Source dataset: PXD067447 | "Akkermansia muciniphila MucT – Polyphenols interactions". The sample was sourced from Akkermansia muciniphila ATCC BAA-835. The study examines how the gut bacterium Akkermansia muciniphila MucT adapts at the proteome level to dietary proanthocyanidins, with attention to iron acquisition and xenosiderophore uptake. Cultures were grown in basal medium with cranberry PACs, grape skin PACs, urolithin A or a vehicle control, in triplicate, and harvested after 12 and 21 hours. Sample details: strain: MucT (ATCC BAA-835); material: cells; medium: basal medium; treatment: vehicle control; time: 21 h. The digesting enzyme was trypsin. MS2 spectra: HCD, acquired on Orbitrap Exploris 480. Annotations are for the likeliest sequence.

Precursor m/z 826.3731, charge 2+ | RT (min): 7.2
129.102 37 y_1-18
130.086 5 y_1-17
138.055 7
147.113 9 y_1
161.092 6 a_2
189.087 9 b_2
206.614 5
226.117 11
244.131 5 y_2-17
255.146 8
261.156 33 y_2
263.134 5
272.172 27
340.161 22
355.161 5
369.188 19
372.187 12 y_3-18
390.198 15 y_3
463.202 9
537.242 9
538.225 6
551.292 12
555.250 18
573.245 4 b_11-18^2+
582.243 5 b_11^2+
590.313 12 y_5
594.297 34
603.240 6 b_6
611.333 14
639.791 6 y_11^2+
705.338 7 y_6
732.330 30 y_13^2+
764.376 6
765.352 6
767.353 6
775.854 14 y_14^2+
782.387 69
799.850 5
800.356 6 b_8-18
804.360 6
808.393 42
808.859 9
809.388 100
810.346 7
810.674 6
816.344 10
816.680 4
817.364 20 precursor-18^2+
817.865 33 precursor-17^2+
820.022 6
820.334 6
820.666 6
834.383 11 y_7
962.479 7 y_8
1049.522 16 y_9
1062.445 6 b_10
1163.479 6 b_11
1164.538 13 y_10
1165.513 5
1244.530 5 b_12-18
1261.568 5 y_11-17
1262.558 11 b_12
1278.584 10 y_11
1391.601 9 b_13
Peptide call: TSGQNDSKEDTVENK (confident)
Mods: none | Elemental formula: C64H106N20O31 | Intensity explained: 42% | Cleavages seen: 13 of 14 | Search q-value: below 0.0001 | From protein: Glycoside hydrolase family 2 sugar binding (Amuc_0290, B2UMS6) | Organism: Akkermansia muciniphila | Order not shown by the fragments: G3-Q4